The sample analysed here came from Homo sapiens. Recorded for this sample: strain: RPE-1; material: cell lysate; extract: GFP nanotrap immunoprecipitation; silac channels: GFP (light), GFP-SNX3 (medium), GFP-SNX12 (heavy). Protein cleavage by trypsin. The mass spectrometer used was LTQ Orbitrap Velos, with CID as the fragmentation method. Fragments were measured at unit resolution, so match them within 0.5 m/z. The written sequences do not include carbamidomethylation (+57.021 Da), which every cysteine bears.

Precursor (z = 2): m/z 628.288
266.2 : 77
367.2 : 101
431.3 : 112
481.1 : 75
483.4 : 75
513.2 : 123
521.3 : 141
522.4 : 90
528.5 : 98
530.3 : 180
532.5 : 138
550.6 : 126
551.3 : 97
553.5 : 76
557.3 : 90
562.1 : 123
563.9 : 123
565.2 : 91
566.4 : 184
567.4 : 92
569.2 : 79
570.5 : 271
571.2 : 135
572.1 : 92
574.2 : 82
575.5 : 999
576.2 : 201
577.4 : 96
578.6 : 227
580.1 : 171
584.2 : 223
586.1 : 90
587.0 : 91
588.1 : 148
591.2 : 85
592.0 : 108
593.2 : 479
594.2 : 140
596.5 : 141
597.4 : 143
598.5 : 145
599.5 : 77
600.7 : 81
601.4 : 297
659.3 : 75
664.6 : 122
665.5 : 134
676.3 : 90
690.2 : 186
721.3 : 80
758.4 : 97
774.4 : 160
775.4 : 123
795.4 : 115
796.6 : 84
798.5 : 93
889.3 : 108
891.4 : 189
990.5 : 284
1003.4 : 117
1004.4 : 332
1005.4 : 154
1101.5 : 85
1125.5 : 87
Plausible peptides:
- DK[Label:13C(6)15N(2)]DDDEVFEK[Label:13C(6)15N(2)] (confidence 99%)
Mods: a heavy SILAC label on K2 and a heavy SILAC label on K10
Formula: C40[13C]12H78N8[15N]4O23
Monoisotopic mass: 1254.5587 Da
Explained intensity: 19%
Cleavages seen: 7 of 9
Organism: Homo sapiens
Order taken from the database: D1-K2, F8-E9
Marked peaks: y2-H2O 266.2, b3 367.2, y3 431.3, y4 530.3, a5 569.2, b5-NH3 580.1, b5 597.4, y5 659.3, y6 774.4, y7 889.3, y8 1004.4, y8 isotope 1005.4, b9 1101.5